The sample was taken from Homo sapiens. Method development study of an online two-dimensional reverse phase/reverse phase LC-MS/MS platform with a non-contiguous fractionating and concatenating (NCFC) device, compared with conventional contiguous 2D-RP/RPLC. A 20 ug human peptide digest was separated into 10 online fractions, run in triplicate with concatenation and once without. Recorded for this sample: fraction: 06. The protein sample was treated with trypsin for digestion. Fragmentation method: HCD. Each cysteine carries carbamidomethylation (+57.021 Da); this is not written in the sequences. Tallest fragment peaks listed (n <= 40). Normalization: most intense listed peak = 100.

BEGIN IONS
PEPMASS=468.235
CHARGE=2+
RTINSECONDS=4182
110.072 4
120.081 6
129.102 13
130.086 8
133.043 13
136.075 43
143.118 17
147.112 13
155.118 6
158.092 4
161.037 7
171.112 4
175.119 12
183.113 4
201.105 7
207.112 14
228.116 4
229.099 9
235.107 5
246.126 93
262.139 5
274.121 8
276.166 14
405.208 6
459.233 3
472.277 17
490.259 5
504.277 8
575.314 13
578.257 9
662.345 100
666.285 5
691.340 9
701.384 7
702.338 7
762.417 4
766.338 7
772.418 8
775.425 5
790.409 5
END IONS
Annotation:
| m/z | ion |
|---|---|
| 175.119 | y1 +R |
| 276.166 | y2 +T |
| 405.208 | y3 +E |
| 504.277 | y4 +V |
| 575.314 | y5 +A |
| 662.345 | y6 +S |
| 775.425 | y7 +I |
| 274.121 | b2 +CI |
| 158.092 | y1-NH3 |
| 133.043 | a1 |
| 246.126 | a2 |
| 459.233 | precursor-H2O^2 |
| 143.118 | int. AV-CO |
| 171.112 | int. AV |
Top candidate: CISAVETR - 99%
Calculated mass: 934.4542 Da; Species: Homo sapiens; Stretches of unproven order: none